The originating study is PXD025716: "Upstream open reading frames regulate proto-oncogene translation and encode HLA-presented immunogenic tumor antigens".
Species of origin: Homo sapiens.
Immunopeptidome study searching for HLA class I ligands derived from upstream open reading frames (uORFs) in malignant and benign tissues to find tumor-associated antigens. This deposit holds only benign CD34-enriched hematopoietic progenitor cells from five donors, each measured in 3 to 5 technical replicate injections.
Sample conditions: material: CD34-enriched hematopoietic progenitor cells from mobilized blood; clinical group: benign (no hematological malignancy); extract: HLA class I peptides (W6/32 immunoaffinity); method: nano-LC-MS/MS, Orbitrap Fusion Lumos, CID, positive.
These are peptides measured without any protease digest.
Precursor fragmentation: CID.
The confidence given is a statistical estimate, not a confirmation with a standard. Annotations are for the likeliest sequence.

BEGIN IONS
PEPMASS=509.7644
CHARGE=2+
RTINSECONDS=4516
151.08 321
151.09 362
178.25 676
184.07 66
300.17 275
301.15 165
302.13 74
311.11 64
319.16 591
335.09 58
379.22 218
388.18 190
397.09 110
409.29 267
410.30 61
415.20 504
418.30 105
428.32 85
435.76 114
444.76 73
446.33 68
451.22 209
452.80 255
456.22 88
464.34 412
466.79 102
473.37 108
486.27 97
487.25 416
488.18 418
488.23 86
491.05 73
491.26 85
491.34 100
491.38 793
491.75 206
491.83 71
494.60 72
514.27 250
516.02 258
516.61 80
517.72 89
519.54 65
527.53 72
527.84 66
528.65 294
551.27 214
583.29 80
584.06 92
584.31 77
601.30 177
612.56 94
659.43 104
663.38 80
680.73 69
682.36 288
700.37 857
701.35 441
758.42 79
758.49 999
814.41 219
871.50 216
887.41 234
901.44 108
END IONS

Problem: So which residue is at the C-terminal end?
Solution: Valine, written V.

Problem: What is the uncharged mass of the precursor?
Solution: Subtract 1.00728 from the m/z and multiply the result by 2: 1017.514 Da.

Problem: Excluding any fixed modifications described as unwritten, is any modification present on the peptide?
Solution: No modification to report.

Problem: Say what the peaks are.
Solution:
300.17: b(2)+
301.15: y(3)-H2O+
302.13: y(3)-NH3+
319.16: y(3)+
388.18: int SVNS
415.20: b(3)+
486.27: a(4)+
487.25: y(5)-H2O+
488.23: y(5)-NH3+
514.27: b(4)+
583.29: b(5)-H2O+
601.30: b(5)+
682.36: b(6)-H2O+
700.37: b(6)+
701.35: y(7)-H2O+
814.41: b(7)+
901.44: b(8)+

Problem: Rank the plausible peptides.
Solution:
1) IWDVSVNSV (prob. 0.99)

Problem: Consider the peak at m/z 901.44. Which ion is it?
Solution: m/z 901.44: b(8)+, the first 8 residues (IWDVSVNS), charge 1+.

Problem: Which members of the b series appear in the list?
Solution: b2, b3, b4, b5, b6, b7 and b8.